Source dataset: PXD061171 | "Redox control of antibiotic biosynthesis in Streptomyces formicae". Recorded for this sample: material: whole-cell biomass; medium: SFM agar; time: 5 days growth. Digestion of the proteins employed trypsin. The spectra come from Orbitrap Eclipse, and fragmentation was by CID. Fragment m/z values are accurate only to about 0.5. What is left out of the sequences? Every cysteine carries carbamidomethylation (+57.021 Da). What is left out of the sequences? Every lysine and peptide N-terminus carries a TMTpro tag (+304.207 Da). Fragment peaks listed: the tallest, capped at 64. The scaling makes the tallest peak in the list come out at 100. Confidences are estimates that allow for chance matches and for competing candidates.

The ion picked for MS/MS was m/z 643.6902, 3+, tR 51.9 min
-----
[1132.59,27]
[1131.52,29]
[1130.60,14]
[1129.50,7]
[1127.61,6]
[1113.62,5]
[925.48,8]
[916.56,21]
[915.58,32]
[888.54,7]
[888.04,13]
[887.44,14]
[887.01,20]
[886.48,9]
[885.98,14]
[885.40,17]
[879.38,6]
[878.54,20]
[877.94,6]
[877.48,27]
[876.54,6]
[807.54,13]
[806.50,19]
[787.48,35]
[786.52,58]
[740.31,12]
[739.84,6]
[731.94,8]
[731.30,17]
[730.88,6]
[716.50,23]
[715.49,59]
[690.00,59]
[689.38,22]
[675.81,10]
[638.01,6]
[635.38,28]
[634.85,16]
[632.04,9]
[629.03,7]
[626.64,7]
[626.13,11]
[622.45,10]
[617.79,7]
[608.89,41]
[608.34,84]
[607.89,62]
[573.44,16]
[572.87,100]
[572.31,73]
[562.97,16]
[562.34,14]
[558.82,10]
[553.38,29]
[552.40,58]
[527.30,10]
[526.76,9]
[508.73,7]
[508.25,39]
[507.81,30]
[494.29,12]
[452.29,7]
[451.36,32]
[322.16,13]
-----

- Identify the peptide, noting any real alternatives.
  STALEAHEAYTK
Certainty: 99%

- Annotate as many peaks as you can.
  572.31: b8^2, 607.89: b9^2, 715.49: y3, 786.52: y4, 552.40: y2, 508.25: b7^2, 787.48: y4 iso1, 451.36: y1, 915.58: y5, 877.48: b6, 716.50: y3 iso1, 689.38: b10^2, 916.56: y5 iso1, 806.50: b5, 562.34: y7^2, 807.54: b5 iso1, 740.31: b11^2, 526.76: y6^2, 617.79: y8-H2O^2, 452.29: y1 iso1, 730.88: b11-H2O^2

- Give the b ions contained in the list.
  b5, b6, b7, b8, b9, b10 and b11.

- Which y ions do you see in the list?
  y1, y2, y3, y4, y5, y6 and y7.

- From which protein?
  Signal transduction histidine-protein kinase/phosphatase MprB (KY5_5427, A0A291QG71), residues 213 to 224.

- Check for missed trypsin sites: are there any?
  Missed sites: 0.